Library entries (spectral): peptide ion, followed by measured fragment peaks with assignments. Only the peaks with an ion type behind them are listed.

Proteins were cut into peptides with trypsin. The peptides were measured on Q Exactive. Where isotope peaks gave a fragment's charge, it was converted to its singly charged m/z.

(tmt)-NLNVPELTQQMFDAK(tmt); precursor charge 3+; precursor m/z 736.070
120.081	130 F immonium
197.129	28 internal-VP
199.108	97 internal-PE-CO
212.103	33 internal-TQ-H2O
215.139	36 internal-LT
227.103	293 internal-PE
230.114	102 internal-TQ
230.171	279 whole tag
257.125	53 internal-QQ
263.103	22 internal-FD
326.172	22 internal-VPE
340.187	100 internal-PEL
344.213	138 b1
358.173	37 internal-TQQ
376.276	332 y1
429.303	58 a2
441.235	33 internal-PELT
447.313	630 y2
457.298	173 b2
543.346	69 a3
562.341	328 y3
569.294	20 internal-PELTQ
571.341	949 b3
642.415	324 a4
653.383	29 b4-NH3
670.410	1000 b4
709.409	379 y4
840.450	203 y5
868.509	70 a6
879.479	35 b6-NH3
896.505	447 b6
950.499	29 y6-H2O
951.482	58 y6-NH3
968.509	58 y6
981.594	36 a7
1009.590	118 b7
1092.626	40 b8-H2O
1110.637	41 b8
Conf.: 99%

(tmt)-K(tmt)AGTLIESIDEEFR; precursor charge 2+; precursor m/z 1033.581
120.081	68 F immonium
158.092	69 y1-NH3
175.119	224 y1
230.170	893 whole tag
305.161	86 y2-NH3
322.187	380 y2
451.230	99 y3
559.433	111 a1
562.262	31 y4-H2O
580.273	427 y4
587.428	260 b1
630.471	39 a2
658.465	68 b2
695.300	37 y5
715.487	36 b3
788.541	42 a4
816.535	76 b4
895.416	138 y7
901.624	72 a5
929.619	190 b5
1014.708	38 a6
1024.458	32 y8
1042.703	146 b6
1137.541	36 y9
1171.745	239 b7
1240.767	88 b8-H2O
1250.627	32 y10
1258.778	175 b8
1353.852	35 b9-H2O
1408.695	71 y12
1479.732	119 y13
1486.888	290 b10
1615.931	80 b11
1744.973	72 b12
2066.153	1000 prec
Conf.: 99%

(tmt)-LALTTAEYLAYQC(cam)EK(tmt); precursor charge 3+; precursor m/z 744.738
136.076	746 Y immonium
230.170	1000 whole tag
343.254	106 b1
376.276	522 y1
414.291	61 b2
487.307	54 y2-H2O
505.318	120 y2
527.376	41 b3
628.424	41 b4
665.349	116 y3
729.471	44 b5
800.508	46 b6
929.551	296 b7
1092.611	54 b8
Conf.: 99%

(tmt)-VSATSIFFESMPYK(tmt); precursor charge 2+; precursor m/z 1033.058
120.081	143 F immonium
136.076	52 Y immonium
230.170	1000 whole tag
301.243	191 a1
329.239	245 b1
376.276	509 y1
416.270	179 b2
459.314	36 a3
487.308	139 b3
539.340	50 y2
560.361	47 a4
588.355	167 b4
636.392	625 y3
647.393	47 a5
657.376	136 b5-H2O
675.387	296 b5
760.476	62 a6
767.432	95 y4
770.460	85 b6-H2O
788.471	181 b6
854.463	89 y5
907.544	17 a7
935.540	154 b7
1082.604	54 b8
1130.573	30 y7
1211.650	70 b9
1277.646	42 y8
1280.670	33 b10-H2O
1298.683	51 b10
2065.098	94 prec
Conf.: 99%